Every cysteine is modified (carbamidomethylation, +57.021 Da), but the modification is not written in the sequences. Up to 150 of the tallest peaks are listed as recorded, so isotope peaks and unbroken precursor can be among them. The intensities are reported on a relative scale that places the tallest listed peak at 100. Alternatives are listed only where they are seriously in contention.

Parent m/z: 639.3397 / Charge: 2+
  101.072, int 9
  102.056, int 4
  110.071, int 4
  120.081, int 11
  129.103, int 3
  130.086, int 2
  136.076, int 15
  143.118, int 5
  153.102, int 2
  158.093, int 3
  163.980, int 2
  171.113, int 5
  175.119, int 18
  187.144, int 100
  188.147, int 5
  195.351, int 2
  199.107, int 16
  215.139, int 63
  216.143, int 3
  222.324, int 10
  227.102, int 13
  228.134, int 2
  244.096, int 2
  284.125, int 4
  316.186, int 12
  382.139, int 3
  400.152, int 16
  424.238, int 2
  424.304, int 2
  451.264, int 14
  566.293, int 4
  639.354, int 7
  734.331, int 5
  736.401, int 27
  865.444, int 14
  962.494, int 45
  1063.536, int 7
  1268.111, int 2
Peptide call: TLTPEGLDYLR
Match confidence: 0.99
Alternative assignments: none in contention
PTMs: none
Chemical formula: C57H92N14O19
Calculated mass: 1276.6663 Da
Intensity explained: 81%
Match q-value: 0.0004
Protein: Plectin/eS10 N-terminal domain-containing protein (SMACR_06733, A0A8S8ZTD6)
Protein positions: 109-119
Taxon: Sordaria macrospora
Peptide ends: one end was not made by the enzyme
Order not fixed by the main ion series: T1-L2, G6-L7, Y9-L10
Assigned peaks: 102.06 = immonium E | 136.08 = immonium Y | 143.12 = int. GL-CO | 158.09 = y(1)-NH3 | 171.11 = int. GL | 175.12 = y(1) | 187.14 = a(2) | 188.15 = a(2) 13C | 199.11 = int. TP | 215.14 = b(2) | 216.14 = b(2) 13C | 227.10 = int. PE | 284.13 = int. PEG | 316.19 = b(3) | 451.26 = y(3) | 566.29 = y(4) | 736.40 = y(6) | 865.44 = y(7) | 962.49 = y(8) | 1063.54 = y(9)

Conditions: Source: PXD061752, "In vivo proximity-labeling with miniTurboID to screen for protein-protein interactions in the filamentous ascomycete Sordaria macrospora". This one is from Sordaria macrospora. The sample: material: mycelium, biotin affinity-enriched proteins; medium: Biomalt maize medium. The proteins had been digested by trypsin. Acquisition was done on Q Exactive HF. These are deconvoluted peaks, so an ion of higher charge, the precursor included, can appear at its 1+ m/z.